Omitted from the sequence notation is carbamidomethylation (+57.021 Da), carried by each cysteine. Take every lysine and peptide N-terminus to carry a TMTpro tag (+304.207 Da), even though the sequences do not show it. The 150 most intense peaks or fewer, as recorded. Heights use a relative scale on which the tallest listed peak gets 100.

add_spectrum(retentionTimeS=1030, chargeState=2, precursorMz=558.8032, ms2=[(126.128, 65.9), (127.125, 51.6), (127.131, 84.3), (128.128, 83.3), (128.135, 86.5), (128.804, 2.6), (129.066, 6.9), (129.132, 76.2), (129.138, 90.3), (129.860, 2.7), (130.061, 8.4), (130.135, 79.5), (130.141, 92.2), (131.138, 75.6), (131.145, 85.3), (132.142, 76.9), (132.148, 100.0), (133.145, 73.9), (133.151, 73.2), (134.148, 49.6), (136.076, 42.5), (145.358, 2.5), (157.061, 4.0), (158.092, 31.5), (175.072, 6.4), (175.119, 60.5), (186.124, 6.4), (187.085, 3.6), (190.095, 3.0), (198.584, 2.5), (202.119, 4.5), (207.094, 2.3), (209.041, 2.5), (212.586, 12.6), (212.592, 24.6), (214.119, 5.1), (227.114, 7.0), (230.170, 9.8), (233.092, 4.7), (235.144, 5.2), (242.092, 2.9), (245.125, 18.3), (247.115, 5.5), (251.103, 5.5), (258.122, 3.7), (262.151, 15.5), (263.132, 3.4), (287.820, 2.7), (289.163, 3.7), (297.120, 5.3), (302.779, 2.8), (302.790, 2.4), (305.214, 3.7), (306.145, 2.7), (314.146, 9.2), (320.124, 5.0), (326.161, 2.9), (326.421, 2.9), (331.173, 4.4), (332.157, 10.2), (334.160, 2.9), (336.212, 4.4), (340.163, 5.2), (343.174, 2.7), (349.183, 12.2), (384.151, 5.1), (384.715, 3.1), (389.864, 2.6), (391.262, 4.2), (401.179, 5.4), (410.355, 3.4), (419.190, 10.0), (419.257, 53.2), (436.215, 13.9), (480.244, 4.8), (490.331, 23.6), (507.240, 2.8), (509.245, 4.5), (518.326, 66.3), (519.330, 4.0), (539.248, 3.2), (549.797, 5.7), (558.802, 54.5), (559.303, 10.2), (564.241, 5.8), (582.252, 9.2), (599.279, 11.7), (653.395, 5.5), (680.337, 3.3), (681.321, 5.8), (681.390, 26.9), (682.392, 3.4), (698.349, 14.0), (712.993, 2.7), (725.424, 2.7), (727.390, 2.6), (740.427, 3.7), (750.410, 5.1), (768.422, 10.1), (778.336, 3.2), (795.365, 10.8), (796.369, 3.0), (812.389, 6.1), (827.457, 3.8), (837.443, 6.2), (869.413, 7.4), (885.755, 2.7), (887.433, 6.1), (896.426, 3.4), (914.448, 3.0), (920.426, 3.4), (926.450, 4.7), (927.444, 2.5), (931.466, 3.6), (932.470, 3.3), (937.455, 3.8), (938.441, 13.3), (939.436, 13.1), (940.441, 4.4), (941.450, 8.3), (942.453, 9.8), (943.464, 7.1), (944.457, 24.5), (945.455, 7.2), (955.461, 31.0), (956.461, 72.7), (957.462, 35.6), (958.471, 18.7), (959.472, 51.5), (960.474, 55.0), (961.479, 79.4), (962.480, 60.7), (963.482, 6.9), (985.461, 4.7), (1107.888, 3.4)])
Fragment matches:
reporter ion	126.13
reporter ion	127.13
reporter ion	127.13
reporter ion	128.13
reporter ion	128.14
reporter ion	129.13
reporter ion	129.14
reporter ion	130.14
reporter ion	130.14
reporter ion	131.14
reporter ion	131.15
reporter ion	132.14
reporter ion	132.15
reporter ion	133.15
reporter ion	133.15
reporter ion	134.15
immonium Y	136.08
internal-SS-H2O	157.06
y1-NH3	158.09
internal-SS	175.07
y1	175.12
internal-YS-H2O	233.09
y2-NH3	245.13
internal-YS	251.10
y2	262.15
tag ion	305.21
y3-H2O	331.17
y3-NH3	332.16
y3	349.18
a1	391.26
y4-NH3	419.19
b1	419.26
y4	436.22
a2	490.33
b2	518.33
b2 M+1	519.33
precursor-H2O^2+	549.80
precursor^2+	558.80
precursor^2+ M+1	559.30
y5-NH3	582.25
y5	599.28
a3	653.40
y6-H2O	680.34
y6-NH3	681.32
b3	681.39
b3 M+1	682.39
y6	698.35
a4	740.43
b4-H2O	750.41
b4	768.42
b5-H2O	837.44
Call: NVYSSSR (99%)
Mods: only the fixed ones; Share of listed intensity explained: 69%; Bond coverage: 6 of 6; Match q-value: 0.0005; Organism: Mus musculus; Measured neutral mass: 1115.592 Da

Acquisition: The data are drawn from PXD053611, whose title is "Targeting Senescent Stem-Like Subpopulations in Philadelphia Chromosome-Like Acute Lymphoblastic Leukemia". This one is from Mus musculus. Sample details: run type: fraction series; material: leukemia cells from xenograft; health: CRLF2-rearranged Ph-like B-cell acute lymphoblastic leukemia; treatment: ruxolitinib in vivo; extract: TiO2 phosphopeptide enrichment; mixed channels: ruxolitinib 0, 3, 7, 28, 56 days in two xenograft models; fraction: 18. The enzyme used for digestion was trypsin. Fragmentation: HCD; instrument: Q Exactive HF.